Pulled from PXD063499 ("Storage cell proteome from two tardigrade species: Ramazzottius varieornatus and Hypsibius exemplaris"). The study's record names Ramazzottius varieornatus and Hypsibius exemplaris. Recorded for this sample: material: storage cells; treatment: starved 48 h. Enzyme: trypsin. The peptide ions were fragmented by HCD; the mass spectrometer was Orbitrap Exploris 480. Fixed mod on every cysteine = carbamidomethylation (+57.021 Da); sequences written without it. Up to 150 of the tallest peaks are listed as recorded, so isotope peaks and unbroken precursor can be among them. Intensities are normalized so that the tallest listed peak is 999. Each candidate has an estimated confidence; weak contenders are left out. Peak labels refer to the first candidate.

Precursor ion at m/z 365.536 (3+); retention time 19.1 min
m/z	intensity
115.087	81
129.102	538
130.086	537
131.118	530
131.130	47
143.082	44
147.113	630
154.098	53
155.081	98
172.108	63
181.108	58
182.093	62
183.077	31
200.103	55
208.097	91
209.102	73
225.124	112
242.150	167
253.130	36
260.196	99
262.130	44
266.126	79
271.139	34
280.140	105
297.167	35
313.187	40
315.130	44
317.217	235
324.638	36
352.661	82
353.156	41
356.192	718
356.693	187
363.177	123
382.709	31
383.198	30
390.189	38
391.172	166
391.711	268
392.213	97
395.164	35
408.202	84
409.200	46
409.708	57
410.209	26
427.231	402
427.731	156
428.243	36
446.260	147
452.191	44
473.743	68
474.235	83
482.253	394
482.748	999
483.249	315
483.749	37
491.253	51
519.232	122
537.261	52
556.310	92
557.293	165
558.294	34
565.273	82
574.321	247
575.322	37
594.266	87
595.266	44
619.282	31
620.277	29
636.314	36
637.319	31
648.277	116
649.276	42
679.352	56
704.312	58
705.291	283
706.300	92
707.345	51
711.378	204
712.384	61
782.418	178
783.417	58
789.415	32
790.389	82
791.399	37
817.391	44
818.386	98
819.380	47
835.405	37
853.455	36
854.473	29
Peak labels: 147.113 (y1) | 260.196 (y2) | 317.217 (y3) | 446.260 (y4) | 574.321 (y5) | 711.378 (y6) | 356.192 (y6 2+) | 782.418 (y7) | 391.711 (y7 2+) | 853.455 (y8) | 427.231 (y8 2+) | 242.150 (b2) | 313.187 (b3) | 835.405 (b8) | 129.102 (y1-H2O) | 130.086 (y1-NH3) | 556.310 (y5-H2O) | 557.293 (y5-NH3) | 382.709 (y7-H2O 2+) | 383.198 (y7-NH3 2+) | 482.253 (y9-H2O 2+) | 482.748 (y9-NH3 2+) | 225.124 (b2-NH3) | 817.391 (b8-H2O) | 818.386 (b8-NH3) | 409.200 (b8-H2O 2+) | 115.087 (AA-CO internal) | 143.082 (AA internal) | 172.108 (QA-CO internal) | 181.108 (AH-CO internal) | 200.103 (QA internal) | 209.102 (AH internal) | 266.126 (HQ internal) | 271.139 (QAA internal) | 280.140 (AAH internal) | 315.130 (QEG internal) | 395.164 (HQE internal) | 408.202 (QAAH internal) | 452.191 (HQEG internal) | 356.693 (y6 2+ 13C) | 392.213 (y7 2+ 13C) | 427.731 (y8 2+ 13C) | 483.249 (y9-NH3 2+ 13C) | 483.749 (y9-NH3 2+ 13C2) | 558.294 (y5-NH3 13C) | 575.322 (y5 13C) | 712.384 (y6 13C) | 783.417 (y7 13C)
ID: LQAAHQEGLK (confidence 0.99)
Share of listed intensity explained: 72%
Taxon: Ramazzottius varieornatus
Observed mass: 1093.586 Da
Order taken from the database: L1-Q2